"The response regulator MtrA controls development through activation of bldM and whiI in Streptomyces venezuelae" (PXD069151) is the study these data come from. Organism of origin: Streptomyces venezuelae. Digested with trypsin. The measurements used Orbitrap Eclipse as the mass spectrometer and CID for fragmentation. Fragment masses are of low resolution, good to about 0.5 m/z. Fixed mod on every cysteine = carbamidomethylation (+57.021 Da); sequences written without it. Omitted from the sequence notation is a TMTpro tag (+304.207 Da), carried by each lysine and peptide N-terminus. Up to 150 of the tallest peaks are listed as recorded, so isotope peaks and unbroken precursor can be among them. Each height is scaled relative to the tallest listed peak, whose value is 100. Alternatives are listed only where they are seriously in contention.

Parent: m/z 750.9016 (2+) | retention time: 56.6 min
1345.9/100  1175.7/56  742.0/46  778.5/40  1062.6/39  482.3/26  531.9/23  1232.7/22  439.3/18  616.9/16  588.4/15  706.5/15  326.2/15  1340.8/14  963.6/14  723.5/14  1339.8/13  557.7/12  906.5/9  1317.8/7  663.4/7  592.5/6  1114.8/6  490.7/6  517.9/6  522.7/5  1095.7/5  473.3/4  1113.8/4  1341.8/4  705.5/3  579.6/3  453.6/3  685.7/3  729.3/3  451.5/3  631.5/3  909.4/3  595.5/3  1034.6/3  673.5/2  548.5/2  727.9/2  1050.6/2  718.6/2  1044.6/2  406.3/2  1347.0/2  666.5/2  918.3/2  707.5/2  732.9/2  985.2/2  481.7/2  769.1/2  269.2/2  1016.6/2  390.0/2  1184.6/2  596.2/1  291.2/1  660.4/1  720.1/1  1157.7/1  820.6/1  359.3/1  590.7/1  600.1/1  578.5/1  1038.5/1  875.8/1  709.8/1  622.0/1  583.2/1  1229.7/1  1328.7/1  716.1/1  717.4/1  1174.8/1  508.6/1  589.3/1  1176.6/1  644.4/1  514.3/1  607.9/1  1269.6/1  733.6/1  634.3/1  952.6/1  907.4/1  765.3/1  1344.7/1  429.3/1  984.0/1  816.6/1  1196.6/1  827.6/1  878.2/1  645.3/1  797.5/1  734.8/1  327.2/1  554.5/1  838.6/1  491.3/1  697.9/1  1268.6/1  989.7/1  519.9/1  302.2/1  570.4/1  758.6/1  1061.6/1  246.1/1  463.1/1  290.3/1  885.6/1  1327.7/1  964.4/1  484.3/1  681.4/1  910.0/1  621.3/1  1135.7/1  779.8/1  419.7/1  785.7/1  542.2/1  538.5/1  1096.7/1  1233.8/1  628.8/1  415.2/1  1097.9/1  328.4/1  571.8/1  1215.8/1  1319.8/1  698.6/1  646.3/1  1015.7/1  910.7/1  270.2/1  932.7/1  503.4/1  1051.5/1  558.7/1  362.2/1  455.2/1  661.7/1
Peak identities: 326.2: y3 | 439.3: y4 | 595.5: y6 | 723.5: y7 | 909.4: y9 | 1095.7: y11 | 548.5: y11++ | 406.3: b1 | 592.5: b3 | 663.4: b4 | 778.5: b5 | 906.5: b6 | 963.6: b7 | 1062.6: b8 | 1175.7: b9 | 1232.7: b10 | 1345.9: b11 | 705.5: y7-H2O | 706.5: y7-NH3 | 1044.6: b8-H2O | 1034.6: a8 | 1317.8: a11 | 742.0: prec-H2O++ | 707.5: y7-NH3 M+1 | 907.4: b6 M+1 | 1096.7: y11 M+1 | 1176.6: b9 M+1 | 1233.8: b10 M+1 | 1347.0: b11 M+1
Best match: TGEADQGVIGLH
Estimated probability: 99%
Formula: C58[13C]7H106N16[15N]2O22 | Theoretical neutral mass: 1499.7905 Da | Precursor mass error: -1.2 ppm | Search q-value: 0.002 | Protein: Crp/Fnr family transcriptional regulator (DEJ46_12835, A0A5P2ASQ0) | Protein positions: 404-415 | Protein's organism: Streptomyces venezuelae | Observed mass: 1499.789 Da | Order not shown by the fragments: G2-E3